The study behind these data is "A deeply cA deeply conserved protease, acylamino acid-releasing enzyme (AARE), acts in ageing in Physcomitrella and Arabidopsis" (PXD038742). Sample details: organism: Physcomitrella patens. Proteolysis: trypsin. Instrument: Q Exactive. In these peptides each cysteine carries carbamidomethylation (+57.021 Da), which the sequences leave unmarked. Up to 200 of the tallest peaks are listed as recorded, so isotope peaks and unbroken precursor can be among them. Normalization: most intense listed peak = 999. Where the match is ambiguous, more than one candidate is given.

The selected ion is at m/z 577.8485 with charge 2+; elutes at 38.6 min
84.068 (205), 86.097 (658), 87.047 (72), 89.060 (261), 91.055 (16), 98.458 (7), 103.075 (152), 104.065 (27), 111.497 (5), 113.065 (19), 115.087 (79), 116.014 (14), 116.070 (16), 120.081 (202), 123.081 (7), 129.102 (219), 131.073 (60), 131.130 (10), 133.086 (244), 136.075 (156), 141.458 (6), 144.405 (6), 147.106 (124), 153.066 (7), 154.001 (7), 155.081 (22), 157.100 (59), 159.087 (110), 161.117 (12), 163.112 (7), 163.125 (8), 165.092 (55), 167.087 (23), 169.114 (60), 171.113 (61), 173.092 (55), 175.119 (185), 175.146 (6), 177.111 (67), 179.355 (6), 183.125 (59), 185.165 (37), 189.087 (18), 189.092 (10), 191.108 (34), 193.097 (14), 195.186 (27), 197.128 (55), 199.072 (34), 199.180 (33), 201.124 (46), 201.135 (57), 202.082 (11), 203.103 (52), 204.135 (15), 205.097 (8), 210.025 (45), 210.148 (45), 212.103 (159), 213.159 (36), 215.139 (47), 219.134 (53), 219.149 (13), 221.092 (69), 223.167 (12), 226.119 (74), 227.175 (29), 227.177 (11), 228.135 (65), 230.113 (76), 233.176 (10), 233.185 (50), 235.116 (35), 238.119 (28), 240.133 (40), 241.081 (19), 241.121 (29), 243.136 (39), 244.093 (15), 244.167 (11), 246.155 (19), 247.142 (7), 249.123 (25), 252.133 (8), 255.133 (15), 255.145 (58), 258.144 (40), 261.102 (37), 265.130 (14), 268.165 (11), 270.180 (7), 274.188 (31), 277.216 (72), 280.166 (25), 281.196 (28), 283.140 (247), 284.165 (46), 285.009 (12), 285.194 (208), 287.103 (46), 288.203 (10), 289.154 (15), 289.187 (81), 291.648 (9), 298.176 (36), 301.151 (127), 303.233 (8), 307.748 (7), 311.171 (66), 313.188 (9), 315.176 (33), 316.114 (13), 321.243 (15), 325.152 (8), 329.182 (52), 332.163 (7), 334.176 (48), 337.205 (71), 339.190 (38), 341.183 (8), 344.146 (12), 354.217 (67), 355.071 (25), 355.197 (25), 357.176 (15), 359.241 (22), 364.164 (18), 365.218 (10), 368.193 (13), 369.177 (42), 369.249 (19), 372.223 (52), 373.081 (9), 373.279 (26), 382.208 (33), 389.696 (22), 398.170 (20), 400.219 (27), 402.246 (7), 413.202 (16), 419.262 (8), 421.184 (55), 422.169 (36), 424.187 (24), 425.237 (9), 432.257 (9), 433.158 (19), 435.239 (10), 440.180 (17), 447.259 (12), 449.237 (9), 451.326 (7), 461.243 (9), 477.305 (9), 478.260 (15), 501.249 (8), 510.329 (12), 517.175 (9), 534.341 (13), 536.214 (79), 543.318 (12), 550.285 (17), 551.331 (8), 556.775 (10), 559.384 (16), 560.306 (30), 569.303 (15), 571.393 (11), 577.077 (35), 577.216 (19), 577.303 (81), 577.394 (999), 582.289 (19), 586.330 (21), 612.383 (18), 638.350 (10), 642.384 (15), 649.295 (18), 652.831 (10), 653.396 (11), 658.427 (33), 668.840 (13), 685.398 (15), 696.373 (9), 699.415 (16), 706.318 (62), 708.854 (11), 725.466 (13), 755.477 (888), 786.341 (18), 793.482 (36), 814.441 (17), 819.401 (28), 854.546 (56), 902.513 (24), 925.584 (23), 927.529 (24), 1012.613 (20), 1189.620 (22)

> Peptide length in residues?
12 residues in total.

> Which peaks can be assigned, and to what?
175.119 y1 | 246.155 y2 | 359.241 y3 | 571.393 y5 | 658.427 y6 | 755.477 y7 | 854.546 y8 | 925.584 y9 | 1012.613 y10 | 230.113 b3 | 301.151 b4 | 400.219 b5 | 419.262 y8-NH3++ | 212.103 b3-H2O | 283.140 b4-H2O | 382.208 b5-H2O | 115.087 a2 | 372.223 a5 | 240.133 internal-SAV-H2O | 258.144 internal-SAV | 268.165 internal-AVP | 280.166 internal-PSL-H2O | 298.176 internal-PSL | 329.182 internal-ASAV | 355.197 internal-SAVP | 510.329 internal-PSLVL | 86.097 imm. L/I

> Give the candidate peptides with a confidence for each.
AASAVPSLVLAR (0.99)

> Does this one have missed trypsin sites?
No missed cleavages.

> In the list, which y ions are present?
y1, y2, y3, y5, y6, y7, y8, y9 and y10.

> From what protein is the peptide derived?
Large ribosomal subunit protein uL4 C-terminal domain-containing protein (LOC112276489, A0A2K1IFD8, Physcomitrium patens), residues 187 to 198; it is shared, with other genes numbering 2.

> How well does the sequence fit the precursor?
That is an error of +0.5 ppm, since the calculated m/z is 577.8482.